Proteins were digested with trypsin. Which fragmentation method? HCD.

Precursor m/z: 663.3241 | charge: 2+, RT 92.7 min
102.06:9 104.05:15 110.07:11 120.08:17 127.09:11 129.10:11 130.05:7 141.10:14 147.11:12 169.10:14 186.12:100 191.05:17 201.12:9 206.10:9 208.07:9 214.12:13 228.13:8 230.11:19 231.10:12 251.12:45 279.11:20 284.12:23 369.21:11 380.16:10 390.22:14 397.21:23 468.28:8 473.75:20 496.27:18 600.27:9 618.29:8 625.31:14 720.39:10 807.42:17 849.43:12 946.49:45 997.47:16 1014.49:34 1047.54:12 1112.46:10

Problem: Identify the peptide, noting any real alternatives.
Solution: MFTPEMLESIK
Estimated confidence: high

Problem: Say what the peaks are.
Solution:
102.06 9 Imm-E
104.05 15 Imm-M
110.07 11 unassigned
120.08 17 Imm-F
127.09 11 unassigned
129.10 11 y1-H2O
130.05 7 unassigned
141.10 14 unassigned
147.11 12 y1
169.10 14 unassigned
186.12 100 unassigned
191.05 17 unassigned
201.12 9 unassigned
206.10 9 unassigned
208.07 9 unassigned
214.12 13 unassigned
228.13 8 unassigned
230.11 19 unassigned
231.10 12 unassigned
251.12 45 a2
279.11 20 b2
284.12 23 unassigned
369.21 11 unassigned
380.16 10 b3
390.22 14 unassigned
397.21 23 unassigned
468.28 8 unassigned
473.75 20 y8 2+
496.27 18 unassigned
600.27 9 PEMLE internal
618.29 8 unassigned
625.31 14 unassigned
720.39 10 y6
807.42 17 unassigned
849.43 12 y7
946.49 45 y8
997.47 16 unassigned
1014.49 34 unassigned
1047.54 12 y9
1112.46 10 unassigned

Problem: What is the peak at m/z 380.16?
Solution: That peak, m/z 380.16, is b3: the first 3 residues (MFT), charge 1+.